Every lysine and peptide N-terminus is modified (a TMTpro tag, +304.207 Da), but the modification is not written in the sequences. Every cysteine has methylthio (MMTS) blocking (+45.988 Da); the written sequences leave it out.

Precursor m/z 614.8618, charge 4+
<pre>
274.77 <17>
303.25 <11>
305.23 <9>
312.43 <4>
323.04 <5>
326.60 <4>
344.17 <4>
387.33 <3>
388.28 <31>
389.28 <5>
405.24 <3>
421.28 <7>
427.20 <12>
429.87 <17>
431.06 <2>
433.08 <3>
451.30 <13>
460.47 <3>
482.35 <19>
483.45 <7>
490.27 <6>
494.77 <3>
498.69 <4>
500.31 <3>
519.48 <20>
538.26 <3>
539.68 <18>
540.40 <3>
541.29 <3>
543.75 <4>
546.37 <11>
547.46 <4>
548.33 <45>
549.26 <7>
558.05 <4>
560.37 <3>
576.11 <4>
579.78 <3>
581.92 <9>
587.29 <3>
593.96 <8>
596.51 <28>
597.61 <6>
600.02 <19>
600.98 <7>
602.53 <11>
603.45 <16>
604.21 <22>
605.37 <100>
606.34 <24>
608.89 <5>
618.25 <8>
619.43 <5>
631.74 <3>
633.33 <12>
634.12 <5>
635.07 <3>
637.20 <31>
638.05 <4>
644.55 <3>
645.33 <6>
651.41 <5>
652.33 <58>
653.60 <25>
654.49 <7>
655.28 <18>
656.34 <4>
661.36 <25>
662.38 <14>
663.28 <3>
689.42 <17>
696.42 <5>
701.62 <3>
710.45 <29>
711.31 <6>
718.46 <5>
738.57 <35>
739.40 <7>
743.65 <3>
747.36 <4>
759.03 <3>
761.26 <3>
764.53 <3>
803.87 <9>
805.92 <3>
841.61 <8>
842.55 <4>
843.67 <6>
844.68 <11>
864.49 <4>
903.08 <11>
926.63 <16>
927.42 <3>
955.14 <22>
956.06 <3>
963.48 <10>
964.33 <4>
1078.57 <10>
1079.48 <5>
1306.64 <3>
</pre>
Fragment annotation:
ion	m/z
y_2++	274.77
y_3++	303.25
y_1	451.30
b_6++	482.35
y_4++	519.48
b_7++	539.68
y_2	548.33
y_2 M+1	549.26
b_8++	596.51
y_11+++	602.53
y_3	605.37
y_3 M+1	606.34
y_6++	633.33
b_3	652.33
b_10++	710.45
y_8-H2O++	738.57
b_5	864.49
y_11++	903.08
b_11++	926.63
b_12++	955.14
b_6	963.48
b_6 M+1	964.33
b_7	1078.57
b_7 M+1	1079.48
b_9	1306.64
Proposed peptides:
1. M(+15.99)SLPDVDLDLKGPK	almost certain, 99%
Modified residues: oxidation on M1; Formula: C91[13C]21H189N19[15N]6O32S; Precursor error: +0.1 ppm; Matched intensity: 49%; Bond coverage: 10 of 13; Protein match: Neuroblast differentiation-associated protein AHNAK (AHNAK, Q09666); Position in protein: 1067-1080; Residues the ladder does not order: M1-L3, P4-D5

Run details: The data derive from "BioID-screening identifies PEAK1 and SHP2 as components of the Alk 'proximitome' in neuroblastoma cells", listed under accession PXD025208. Taxonomy: Homo sapiens. Recorded for this sample: strain: neuroblastoma cell line expressing inducible ALK-BirA*; material: cells; extract: streptavidin pull-down of biotinylated proteins. The proteins had been digested by trypsin. How were the spectra acquired? On Orbitrap Fusion Lumos, using CID. MS2 resolution: low (0.5 m/z tolerance).